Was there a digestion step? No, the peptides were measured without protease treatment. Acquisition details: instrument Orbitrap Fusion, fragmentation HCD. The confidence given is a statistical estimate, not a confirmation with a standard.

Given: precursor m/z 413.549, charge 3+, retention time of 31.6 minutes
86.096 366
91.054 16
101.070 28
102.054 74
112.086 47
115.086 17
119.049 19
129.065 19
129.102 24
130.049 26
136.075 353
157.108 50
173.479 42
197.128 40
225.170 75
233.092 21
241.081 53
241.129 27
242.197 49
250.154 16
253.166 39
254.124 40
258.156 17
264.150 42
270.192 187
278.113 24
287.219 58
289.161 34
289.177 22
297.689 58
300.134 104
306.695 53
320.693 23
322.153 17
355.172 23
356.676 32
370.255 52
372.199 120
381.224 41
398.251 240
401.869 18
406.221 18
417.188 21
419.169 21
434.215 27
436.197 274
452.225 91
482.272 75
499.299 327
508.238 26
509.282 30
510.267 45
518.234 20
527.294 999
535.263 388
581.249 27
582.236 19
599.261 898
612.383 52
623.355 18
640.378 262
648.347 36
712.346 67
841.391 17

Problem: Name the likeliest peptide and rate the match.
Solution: RLQEIYNRM[Oxidation] [0.99]

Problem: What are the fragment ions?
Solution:
86.096: imm L/I
101.070: imm Q
102.054: imm E
112.086: imm R-NH3
136.075: imm Y
242.197: a_2
253.166: b_2-NH3
258.156: y_2-CH4SO
264.150: b_4^2+
270.192: b_2
278.113: int. YN
300.134: y_4^2+
320.693: b_5^2+
322.153: y_2
356.676: y_5^2+
370.255: a_3
372.199: y_3-CH4SO
381.224: b_3-NH3
398.251: b_3
419.169: y_3-NH3
434.215: int. YNR
436.197: y_3
499.299: a_4
509.282: b_4-H2O
510.267: b_4-NH3
527.294: b_4
535.263: y_4-CH4SO
581.249: y_4-H2O
582.236: y_4-NH3
599.261: y_4
612.383: a_5
623.355: b_5-NH3
640.378: b_5
648.347: y_5-CH4SO
712.346: y_5
841.391: y_6

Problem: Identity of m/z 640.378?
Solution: For m/z 640.378, the assignment is b_5: the first 5 residues (RLQEI), charge 1+.

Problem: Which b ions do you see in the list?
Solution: b2, b3, b4 and b5.